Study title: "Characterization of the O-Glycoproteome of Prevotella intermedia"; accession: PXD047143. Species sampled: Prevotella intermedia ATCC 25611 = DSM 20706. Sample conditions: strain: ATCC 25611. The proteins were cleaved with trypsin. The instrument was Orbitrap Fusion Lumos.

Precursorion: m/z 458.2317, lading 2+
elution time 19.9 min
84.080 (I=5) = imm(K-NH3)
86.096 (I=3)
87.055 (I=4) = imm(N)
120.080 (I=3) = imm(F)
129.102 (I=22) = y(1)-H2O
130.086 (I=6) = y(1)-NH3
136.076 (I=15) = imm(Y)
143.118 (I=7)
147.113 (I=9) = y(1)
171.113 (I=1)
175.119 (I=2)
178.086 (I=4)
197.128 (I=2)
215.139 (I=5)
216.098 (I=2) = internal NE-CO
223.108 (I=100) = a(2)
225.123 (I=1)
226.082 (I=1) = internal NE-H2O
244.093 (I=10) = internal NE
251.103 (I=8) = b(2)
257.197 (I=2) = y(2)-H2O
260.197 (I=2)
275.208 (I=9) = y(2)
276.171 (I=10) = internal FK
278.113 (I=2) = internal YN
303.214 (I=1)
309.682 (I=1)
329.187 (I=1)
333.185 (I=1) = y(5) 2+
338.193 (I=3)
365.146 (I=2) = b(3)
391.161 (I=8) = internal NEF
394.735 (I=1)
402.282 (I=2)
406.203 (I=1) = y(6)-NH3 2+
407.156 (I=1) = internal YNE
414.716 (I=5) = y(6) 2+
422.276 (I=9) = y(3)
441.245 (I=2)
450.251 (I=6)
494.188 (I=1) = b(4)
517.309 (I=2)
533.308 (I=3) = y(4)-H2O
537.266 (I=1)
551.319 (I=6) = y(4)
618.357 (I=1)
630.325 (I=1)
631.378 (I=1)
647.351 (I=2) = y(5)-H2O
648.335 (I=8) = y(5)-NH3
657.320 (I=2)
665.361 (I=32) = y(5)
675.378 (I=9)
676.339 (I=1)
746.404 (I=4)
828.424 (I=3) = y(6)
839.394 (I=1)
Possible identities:
- SYNEFKK | high
Modifications: none
Calculated monoisotopic mass: 914.4498 Da
Precursor mass error: -1.0 ppm
Explained intensity: 80%
Backbone bonds with an ion: 6 of 6
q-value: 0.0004
Observed mass: 914.449 Da
Order not fixed by the main ion series: none